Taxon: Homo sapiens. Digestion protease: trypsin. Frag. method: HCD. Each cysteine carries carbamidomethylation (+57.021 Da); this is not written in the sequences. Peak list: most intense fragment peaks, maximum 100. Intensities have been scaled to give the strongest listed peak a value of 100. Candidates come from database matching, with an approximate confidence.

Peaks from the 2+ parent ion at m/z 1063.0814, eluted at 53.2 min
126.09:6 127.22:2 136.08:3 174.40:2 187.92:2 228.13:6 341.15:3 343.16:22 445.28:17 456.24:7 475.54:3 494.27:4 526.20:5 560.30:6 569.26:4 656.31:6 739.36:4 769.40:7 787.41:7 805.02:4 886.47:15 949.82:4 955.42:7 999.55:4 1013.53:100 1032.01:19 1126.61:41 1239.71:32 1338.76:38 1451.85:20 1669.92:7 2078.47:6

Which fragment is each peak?
445.28 y4; 560.30 y5 +D; 1013.53 y9; 1126.61 y10 +L; 1239.71 y11 +L; 1338.76 y12 +V; 1451.85 y13 +I; 1669.92 y15 +SM; 228.13 b2 +[+42.0106]-GK; 343.16 b3 +D; 456.24 b4 +L; 787.41 b7 +SMI; 886.47 b8 +V; 999.55 b9 +L; 656.31 b6-H2O; 769.40 b7-H2O; 341.15 internal PNE; 569.26 internal PNEID

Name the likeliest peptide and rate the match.
[+42.0106]-GKDLSMIVLLPNEIDGLQK
Certainty: 90%
Alternatives: GK[+42.0106]DLSMIVLLPNEIDGLQK (prob. 5%)